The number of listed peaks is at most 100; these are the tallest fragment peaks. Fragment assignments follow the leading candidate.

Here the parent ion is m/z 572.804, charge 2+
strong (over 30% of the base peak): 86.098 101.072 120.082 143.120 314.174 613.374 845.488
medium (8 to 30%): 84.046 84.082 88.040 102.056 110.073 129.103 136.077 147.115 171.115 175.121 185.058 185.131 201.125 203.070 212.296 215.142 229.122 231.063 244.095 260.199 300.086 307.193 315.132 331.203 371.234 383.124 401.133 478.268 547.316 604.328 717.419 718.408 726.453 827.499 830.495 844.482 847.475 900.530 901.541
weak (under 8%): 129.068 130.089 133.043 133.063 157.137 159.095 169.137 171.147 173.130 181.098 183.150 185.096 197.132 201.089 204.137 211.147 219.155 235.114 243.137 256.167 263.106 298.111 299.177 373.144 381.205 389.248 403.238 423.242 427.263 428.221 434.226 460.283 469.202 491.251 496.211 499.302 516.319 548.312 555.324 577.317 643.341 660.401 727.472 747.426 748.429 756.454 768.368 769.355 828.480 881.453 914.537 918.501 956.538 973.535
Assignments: y1 +R 175.121, y3 +ID 403.238, y4 +L 516.319, y5 +P 613.374, y5(2+) 307.193, y6 +L 726.453, y7 +T 827.499, y8 +S 914.537, b2 +DD 231.063, y4-NH3 499.302, b3-H2O 300.086, b4-H2O 401.133, a1 88.040, a2 203.070, imm(L/I) 86.098
Best hit: DDSTLPLIDR, 99%
PTMs: none
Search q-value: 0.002
Protein's organism: Homo sapiens
Precursor neutral mass: 1143.593 Da
Peptide ends: one end was not made by the enzyme

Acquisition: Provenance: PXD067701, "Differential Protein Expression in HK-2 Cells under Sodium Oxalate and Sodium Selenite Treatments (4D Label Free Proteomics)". The sample is from Homo sapiens. Sample details: strain: HK-2; material: cells. Enzyme: trypsin. For these measurements the instrument was Q Exactive and fragmentation was done by HCD.